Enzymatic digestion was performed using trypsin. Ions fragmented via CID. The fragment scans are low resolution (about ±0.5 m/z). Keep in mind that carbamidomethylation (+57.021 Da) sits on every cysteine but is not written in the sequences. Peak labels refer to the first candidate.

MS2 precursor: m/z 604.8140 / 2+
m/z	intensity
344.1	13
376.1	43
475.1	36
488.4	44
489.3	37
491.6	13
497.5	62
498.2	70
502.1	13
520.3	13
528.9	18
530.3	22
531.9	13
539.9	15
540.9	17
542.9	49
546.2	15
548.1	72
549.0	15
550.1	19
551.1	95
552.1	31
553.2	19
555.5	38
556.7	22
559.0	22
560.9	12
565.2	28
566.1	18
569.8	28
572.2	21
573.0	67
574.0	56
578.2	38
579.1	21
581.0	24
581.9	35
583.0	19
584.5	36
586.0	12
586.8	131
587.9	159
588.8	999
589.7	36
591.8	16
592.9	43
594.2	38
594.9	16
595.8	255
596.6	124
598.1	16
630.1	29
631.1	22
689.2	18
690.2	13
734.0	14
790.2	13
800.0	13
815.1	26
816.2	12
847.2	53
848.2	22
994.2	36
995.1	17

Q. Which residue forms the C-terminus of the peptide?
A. Lysine, i.e. K.

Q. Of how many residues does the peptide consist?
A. It has 11 residues.

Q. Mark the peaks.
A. y3 at 376.1; y4 at 475.1; y5 at 587.9; precursor-H2O++ at 595.8; y8 at 847.2; y8 M+1 at 848.2; y9 at 994.2; y9 M+1 at 995.1

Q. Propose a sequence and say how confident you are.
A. ITM(+15.99)GTTLVNDK [99%]